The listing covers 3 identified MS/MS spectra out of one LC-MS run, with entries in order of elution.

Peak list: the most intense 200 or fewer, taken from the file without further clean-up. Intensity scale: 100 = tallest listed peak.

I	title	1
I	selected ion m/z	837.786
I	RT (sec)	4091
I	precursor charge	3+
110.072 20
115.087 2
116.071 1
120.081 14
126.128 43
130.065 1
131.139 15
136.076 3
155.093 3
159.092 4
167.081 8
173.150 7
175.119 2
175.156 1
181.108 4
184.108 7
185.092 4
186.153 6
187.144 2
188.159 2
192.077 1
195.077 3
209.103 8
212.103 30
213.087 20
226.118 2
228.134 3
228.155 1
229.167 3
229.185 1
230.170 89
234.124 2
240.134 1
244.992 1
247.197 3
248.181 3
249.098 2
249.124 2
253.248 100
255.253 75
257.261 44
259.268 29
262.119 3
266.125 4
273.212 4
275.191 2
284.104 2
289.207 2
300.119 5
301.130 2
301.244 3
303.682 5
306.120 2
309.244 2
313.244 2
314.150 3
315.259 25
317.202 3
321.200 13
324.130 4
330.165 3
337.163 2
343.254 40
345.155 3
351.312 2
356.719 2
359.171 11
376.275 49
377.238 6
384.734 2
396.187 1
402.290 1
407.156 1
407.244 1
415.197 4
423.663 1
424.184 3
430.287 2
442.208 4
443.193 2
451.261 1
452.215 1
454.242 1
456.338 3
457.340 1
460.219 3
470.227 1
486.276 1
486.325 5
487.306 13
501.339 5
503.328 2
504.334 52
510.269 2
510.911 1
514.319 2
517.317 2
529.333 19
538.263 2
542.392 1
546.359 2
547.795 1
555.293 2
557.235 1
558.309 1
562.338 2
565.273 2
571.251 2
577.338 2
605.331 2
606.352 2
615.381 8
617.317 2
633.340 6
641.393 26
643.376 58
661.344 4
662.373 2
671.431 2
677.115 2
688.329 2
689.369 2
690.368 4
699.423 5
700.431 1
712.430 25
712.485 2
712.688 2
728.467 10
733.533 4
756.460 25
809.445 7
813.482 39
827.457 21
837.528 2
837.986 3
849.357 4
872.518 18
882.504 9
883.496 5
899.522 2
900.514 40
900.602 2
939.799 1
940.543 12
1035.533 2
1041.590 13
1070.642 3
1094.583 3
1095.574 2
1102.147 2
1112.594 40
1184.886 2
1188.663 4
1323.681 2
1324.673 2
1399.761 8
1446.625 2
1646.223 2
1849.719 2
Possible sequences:
- [TMT6plex]-IWNLGSPDPNFTLDAHQK[TMT6plex] | 99%
Mods: a TMT 6/10/11-plex tag on the N-terminus and a TMT 6/10/11-plex tag on K18 | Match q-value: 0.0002 | Stretches of unproven order: P7-D8, P9-N10
Explained peaks: 110.072 is immonium H | 120.081 is immonium F | 126.128 is reporter ion | 131.139 is reporter ion | 159.092 is immonium W | 167.081 is int SP-H2O | 181.108 is int AH-CO | 184.108 is int PN-CO | 185.092 is int SP | 209.103 is int AH | 212.103 is int PN | 213.087 is int PD | 228.134 is int NL | 230.170 is tag ion | 234.124 is int NF-CO | 249.124 is int FT | 262.119 is int NF | 266.125 is int HQ | 300.119 is int SPD | 301.130 is int WN | 315.259 is a1 | 321.200 is y3^2+ | 324.130 is int DAH | 330.165 is int TLD | 337.163 is int AHQ | 343.254 is b1 | 356.719 is y4^2+ | 359.171 is int PNF | 376.275 is y1 | 424.184 is int PDPN | 460.219 is int PNFT | 486.325 is y2-H2O | 487.306 is y2-NH3 | 501.339 is a2 | 504.334 is y2 | 529.333 is b2 | 571.251 is int PDPNF | 615.381 is a3 | 641.393 is y3 | 643.376 is b3 | 688.329 is int PNFTLD | 712.430 is y4 | 728.467 is a4 | 756.460 is b4 | 809.445 is y5-H2O | 813.482 is b5 | 827.457 is y5 | 872.518 is a6 | 882.504 is b6-H2O | 883.496 is b6-NH3 | 900.514 is b6 | 940.543 is y6 | 1041.590 is y7 | 1094.583 is b8-H2O | 1112.594 is b8 | 1188.663 is y8 | 1323.681 is b10 | 1324.673 is b10 isotope | 1399.761 is y10

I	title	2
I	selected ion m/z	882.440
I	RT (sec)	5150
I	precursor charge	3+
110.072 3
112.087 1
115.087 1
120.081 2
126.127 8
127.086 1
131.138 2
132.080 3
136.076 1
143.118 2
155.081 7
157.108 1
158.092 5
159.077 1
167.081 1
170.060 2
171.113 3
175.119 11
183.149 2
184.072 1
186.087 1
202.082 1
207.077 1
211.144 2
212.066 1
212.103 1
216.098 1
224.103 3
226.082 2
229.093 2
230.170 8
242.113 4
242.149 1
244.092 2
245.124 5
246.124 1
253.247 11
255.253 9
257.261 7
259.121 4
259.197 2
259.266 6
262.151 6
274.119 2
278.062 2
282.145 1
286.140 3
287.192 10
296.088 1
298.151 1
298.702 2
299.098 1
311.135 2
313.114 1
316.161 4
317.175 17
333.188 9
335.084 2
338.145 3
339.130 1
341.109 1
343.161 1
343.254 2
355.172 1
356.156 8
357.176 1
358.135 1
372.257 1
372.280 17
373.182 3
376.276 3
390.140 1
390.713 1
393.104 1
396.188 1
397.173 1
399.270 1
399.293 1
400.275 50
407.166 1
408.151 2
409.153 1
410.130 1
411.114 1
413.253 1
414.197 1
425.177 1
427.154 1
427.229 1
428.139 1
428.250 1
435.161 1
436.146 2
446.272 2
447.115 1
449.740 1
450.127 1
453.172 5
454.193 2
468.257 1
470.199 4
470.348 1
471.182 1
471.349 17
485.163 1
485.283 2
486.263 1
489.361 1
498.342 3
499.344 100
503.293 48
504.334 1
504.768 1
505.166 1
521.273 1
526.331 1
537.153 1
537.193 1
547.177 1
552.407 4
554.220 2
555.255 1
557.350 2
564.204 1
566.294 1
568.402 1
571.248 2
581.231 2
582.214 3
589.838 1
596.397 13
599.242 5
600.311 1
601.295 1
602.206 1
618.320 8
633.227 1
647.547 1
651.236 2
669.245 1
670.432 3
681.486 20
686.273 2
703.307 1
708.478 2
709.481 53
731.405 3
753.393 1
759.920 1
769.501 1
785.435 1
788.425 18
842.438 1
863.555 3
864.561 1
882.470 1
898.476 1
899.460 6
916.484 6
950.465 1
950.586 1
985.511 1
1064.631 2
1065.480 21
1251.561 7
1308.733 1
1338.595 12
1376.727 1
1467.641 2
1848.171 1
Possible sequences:
- [+229.1629]-GLVPLPGSNNESWC[+45.9877]QGLDGLASR | 90%
Explained peaks: 112.087 is immonium R-NH3 | 126.127 is reporter ion | 127.086 is int PG-CO | 131.138 is reporter ion | 143.118 is int GL-CO | 155.081 is int PG | 157.108 is y1-H2O | 158.092 is y1-NH3 | 159.077 is int AS | 171.113 is int GL | 175.119 is y1 | 183.149 is int PL-CO | 184.072 is int SN-H2O | 186.087 is int QG | 202.082 is int SN | 211.144 is int PL | 216.098 is int NE-CO | 224.103 is int PGS-H2O | 226.082 is int NE-H2O | 229.093 is int NN | 230.170 is tag ion | 242.113 is int PGS | 242.149 is int GLA | 244.092 is int NE | 245.124 is y2-NH3 | 246.124 is int SW-CO | 259.197 is a1 | 262.151 is y2 | 274.119 is int SW | 278.062 is int C[+45.9877]Q | 286.140 is int GLD | 287.192 is b1 | 316.161 is y3-NH3 | 333.188 is y3 | 335.084 is int C[+45.9877]QG | 343.161 is int GLDG | 356.156 is int PGSN | 357.176 is int DGLA | 358.135 is int NNE | 372.280 is a2 | 400.275 is b2 | 414.197 is int QGLD | 446.272 is y4 | 449.740 is y9-H2O^2+ | 470.199 is int PGSNN | 471.349 is a3 | 485.283 is y5-H2O | 486.263 is y5-NH3 | 499.344 is b3 | 503.293 is y5 | 566.294 is int PLPGSN | 568.402 is a4 | 596.397 is b4 | 599.242 is int PGSNNE | 600.311 is y6-H2O | 601.295 is y6-NH3 | 618.320 is y6 | 681.486 is a5 | 709.481 is b5 | 731.405 is y7 | 788.425 is y8 | 863.555 is b7 | 864.561 is b7 isotope | 898.476 is y9-H2O | 899.460 is y9-NH3 | 916.484 is y9 | 950.586 is b8 | 1064.631 is b9 | 1065.480 is y10 | 1251.561 is y11 | 1338.595 is y12 | 1376.727 is b12-H2O | 1467.641 is y13

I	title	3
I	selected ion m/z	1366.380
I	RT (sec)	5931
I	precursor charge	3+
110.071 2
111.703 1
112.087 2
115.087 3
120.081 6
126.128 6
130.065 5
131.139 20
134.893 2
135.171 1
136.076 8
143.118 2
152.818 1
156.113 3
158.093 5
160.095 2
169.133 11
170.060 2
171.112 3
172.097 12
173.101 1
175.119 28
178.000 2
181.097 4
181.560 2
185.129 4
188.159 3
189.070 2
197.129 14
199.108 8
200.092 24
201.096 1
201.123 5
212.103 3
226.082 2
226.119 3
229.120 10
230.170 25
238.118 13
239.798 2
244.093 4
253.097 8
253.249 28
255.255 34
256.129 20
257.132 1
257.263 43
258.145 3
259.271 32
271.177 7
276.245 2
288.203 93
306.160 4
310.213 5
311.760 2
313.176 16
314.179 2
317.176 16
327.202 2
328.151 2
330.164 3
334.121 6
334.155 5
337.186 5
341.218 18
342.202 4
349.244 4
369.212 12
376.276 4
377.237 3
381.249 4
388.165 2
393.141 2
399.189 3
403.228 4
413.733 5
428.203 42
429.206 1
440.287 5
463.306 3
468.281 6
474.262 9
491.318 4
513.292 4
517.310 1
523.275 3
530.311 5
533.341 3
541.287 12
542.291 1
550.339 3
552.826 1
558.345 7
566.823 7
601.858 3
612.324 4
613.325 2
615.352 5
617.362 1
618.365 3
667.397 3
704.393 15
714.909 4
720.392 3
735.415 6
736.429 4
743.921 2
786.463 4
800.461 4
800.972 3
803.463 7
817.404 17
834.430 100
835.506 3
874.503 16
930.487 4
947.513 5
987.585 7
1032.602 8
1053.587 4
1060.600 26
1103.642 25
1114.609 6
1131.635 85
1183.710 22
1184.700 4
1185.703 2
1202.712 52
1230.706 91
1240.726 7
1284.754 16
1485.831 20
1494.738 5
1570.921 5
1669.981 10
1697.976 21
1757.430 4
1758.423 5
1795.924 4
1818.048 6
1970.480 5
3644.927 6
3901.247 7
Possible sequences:
- [TMT6plex]-FREGDIIAVPTGIVFWM[Oxidation]YNDQDTPVIAVSLTDIR | 99%
Mods: a TMT 6/10/11-plex tag on the N-terminus and oxidation on M17 | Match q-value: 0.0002 | Stretches of unproven order: E3-D5, P10-T11, I13-V14, F15-D22, P24-V25, L30-T31
Explained peaks: 112.087 is immonium R-NH3 | 120.081 is immonium F | 126.128 is reporter ion | 131.139 is reporter ion | 136.076 is immonium Y | 143.118 is int AV-CO | 158.093 is y1-NH3 | 169.133 is int VP-CO | 171.112 is int AV | 175.119 is y1 | 181.097 is int PT-H2O | 185.129 is int IA | 197.129 is int VP | 199.108 is int PT | 201.123 is int SL | 229.120 is int DI | 230.170 is tag ion | 238.118 is int PTG-H2O | 244.093 is int DQ | 256.129 is int PTG | 257.132 is int PTG isotope | 258.145 is int AVS | 271.177 is y2-NH3 | 288.203 is y2 | 306.160 is int FW-CO | 310.213 is int PVI | 330.164 is int LTD | 334.121 is int WM[Oxidation] | 334.155 is int FW | 342.202 is int DII | 349.244 is a1 | 369.212 is int AVPT | 377.237 is b1 | 381.249 is int IAVP | 393.141 is int YND | 403.228 is y3 | 468.281 is int PTGIV | 474.262 is b6^2+ | 533.341 is b2 | 615.352 is int PTGIVF | 617.362 is y5 | 704.393 is y6 | 714.909 is b11^2+ | 803.463 is y7 | 817.404 is b5-NH3 | 834.430 is b5 | 874.503 is y8 | 930.487 is b6-NH3 | 947.513 is b6 | 987.585 is y9 | 1032.602 is a7 | 1060.600 is b7 | 1103.642 is a8 | 1114.609 is b8-NH3 | 1131.635 is b8 | 1183.710 is y11 | 1202.712 is a9 | 1230.706 is b9 | 1284.754 is y12 | 1485.831 is b12 | 1669.981 is a14 | 1697.976 is b14

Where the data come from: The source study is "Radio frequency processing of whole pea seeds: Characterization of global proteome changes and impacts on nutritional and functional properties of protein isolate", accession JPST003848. The sample derives from Lathyrus oleraceus subsp. oleraceus. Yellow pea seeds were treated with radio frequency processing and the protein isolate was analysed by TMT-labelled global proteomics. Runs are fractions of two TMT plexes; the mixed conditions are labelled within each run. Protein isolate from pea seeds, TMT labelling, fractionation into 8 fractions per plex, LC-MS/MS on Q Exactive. Conditions of this sample: material: seed protein isolate. The protease used was trypsin. Data were collected on Q Exactive.